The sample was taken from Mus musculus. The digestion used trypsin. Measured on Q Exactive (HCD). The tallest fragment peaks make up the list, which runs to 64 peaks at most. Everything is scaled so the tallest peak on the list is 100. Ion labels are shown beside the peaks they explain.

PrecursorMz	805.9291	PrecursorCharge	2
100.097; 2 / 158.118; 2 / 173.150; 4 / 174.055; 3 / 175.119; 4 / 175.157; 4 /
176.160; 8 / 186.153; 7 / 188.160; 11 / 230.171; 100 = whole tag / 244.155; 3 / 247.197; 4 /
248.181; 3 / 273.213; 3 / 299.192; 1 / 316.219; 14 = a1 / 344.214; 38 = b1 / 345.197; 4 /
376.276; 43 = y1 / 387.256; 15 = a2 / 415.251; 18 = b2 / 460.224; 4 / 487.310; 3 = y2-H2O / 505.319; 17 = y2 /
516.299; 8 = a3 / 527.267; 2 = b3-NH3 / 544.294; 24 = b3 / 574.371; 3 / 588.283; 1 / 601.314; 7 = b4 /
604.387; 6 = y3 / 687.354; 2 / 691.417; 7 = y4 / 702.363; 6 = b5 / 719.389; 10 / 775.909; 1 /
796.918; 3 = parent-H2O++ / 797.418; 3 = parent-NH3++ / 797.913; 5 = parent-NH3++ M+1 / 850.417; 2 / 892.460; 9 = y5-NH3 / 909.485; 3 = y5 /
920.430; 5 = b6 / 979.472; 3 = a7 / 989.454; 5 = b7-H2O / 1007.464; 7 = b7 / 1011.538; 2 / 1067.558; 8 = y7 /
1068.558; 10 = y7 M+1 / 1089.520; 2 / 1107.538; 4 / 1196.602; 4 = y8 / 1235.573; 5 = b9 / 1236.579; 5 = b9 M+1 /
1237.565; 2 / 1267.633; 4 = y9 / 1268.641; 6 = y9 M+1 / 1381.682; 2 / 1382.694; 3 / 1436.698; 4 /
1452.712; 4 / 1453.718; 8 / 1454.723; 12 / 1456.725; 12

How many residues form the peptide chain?
Residues: 10.

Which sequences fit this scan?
{"(tmt)-NAEGTW(diox)SVEK(tmt)": "90%"}

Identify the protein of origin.
Methanethiol oxidase (Selenbp1, P17563), residues 280 to 289.

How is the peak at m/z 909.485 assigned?
m/z 909.485 is y5: the last 5 residues (WSVEK), charge 1+.

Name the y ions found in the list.
y1, y2, y3, y4, y5, y7, y8 and y9.

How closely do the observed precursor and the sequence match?
Taking 805.9249 as the calculated m/z, the error equals +5.2 ppm.